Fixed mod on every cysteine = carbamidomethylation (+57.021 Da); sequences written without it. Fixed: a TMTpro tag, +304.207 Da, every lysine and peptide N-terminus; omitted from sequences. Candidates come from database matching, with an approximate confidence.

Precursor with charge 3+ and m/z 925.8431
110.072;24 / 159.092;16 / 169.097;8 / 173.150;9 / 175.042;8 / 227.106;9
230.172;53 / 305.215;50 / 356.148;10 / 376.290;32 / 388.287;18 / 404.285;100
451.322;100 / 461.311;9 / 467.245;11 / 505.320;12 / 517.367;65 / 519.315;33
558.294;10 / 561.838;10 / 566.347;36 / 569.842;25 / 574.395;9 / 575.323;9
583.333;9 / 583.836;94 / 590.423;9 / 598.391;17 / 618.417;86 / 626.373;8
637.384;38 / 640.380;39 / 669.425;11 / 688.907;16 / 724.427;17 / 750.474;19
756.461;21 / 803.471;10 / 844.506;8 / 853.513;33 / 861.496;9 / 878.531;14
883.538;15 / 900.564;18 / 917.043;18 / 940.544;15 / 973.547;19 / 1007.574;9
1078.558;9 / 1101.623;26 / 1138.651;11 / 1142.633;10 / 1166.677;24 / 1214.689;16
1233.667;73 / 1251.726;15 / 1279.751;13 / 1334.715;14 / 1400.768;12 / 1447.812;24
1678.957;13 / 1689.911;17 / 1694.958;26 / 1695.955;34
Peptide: RTPLQHELPAWSDSPSAFK
Certainty: 0.99
Calculated monoisotopic mass: 2774.5001 Da | Mass error: +2.7 ppm | Intensity explained: 36% | Bond coverage: 12 of 18 | Species: Mus musculus | Order taken from the database: R1-Q5, W11-D13
Assignments: {"Imm-H": 110.07, "Imm-W": 159.09, "cleaved tag": 305.22, "y1+": 451.32, "b6++": 519.32, "b7-NH3++": 575.32, "b7++": 583.84, "y2+": 598.39, "b8++": 640.38, "y3+": 669.43, "b9++": 688.91, "b10++": 724.43, "y4+": 756.46, "y5+": 853.51, "b5-NH3+": 883.54, "b5+": 900.56, "y6+": 940.54, "b7+": 1166.68, "b8+": 1279.75}
Likely interfering peptide: VLTPEEQLADK/2 at m/z 926.04, with b2+ 517.37, y2+ 566.35, b3+ 618.42, y3+ 637.38, y4+ 750.47, y5+ 878.53, y6+ 1007.57, b7+ 1101.62, y8+ 1233.67, y9+ 1334.72, b10+ 1400.77, y10+ 1447.81

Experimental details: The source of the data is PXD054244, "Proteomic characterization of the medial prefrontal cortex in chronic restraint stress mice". The sample comes from Mus musculus. Sample conditions: material: medial prefrontal cortex. Digestion protease: trypsin. What were the spectra measured on? Orbitrap Fusion Lumos.